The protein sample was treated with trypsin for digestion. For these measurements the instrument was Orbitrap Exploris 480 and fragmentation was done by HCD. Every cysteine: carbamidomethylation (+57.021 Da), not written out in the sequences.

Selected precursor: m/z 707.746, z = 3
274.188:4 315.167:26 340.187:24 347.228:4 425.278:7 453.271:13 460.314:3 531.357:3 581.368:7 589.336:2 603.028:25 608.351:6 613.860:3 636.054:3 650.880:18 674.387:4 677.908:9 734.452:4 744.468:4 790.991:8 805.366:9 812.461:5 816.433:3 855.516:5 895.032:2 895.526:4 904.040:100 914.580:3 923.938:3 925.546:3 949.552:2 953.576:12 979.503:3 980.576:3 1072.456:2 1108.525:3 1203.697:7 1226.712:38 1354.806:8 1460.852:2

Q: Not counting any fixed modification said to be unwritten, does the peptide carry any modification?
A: None.

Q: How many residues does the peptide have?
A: Its length is 20 residues.

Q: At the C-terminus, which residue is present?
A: Lysine, i.e. K.

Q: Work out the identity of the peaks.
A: 347.228 (y3 +LSK) | 460.314 (y4 +L) | 531.357 (y5 +A) | 744.468 (y7 +NV) | 1226.712 (y12) | 613.860 (y12++) | 1354.806 (y13 +K) | 677.908 (y13++) | 734.452 (y14++ +I) | 790.991 (y15++ +L) | 855.516 (y16++ +E) | 904.040 (y17++ +P) | 603.028 (y17+++) | 953.576 (y18++ +V) | 636.054 (y18+++) | 315.167 (b3 +SQV) | 895.526 (b8) | 895.032 (y17-H2O++) | 340.187 (internal-PEL) | 453.271 (internal-PELI) | 581.368 (internal-PELIK)

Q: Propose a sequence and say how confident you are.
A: SQVPELIKPSQGINVALLSK, confident, 99%